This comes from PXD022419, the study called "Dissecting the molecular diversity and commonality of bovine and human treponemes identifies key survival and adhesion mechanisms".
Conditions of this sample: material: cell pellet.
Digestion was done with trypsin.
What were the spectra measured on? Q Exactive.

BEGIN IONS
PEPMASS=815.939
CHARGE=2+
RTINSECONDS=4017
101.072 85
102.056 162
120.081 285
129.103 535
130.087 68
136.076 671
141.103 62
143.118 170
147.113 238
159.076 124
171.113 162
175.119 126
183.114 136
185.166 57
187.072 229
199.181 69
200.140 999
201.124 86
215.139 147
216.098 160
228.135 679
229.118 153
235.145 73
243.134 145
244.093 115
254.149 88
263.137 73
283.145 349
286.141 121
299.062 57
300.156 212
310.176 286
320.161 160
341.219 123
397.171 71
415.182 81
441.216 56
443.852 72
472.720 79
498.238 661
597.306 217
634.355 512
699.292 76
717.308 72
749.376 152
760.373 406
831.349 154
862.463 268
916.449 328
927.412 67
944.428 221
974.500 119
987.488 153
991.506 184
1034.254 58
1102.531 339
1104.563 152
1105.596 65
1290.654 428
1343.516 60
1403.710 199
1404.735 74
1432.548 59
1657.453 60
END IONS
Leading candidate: NIIGELELDGTLTSR
Reliability: firm, 99%
PTMs: none; Matched intensity: 32%; Source protein: Protein QmcA (HMPREF9195_01783, A0AA87TEC0); Observed mass: 1629.863 Da
Labelled peaks: 175.119 is y1, 634.355 is y6, 749.376 is y7, 862.463 is y8, 991.506 is y9, 1290.654 is y12, 228.135 is b2, 341.219 is b3, 200.140 is a2, 286.141 is int(LDG), 300.156 is int(IGE), 415.182 is int(ELDG), 102.056 is immonium E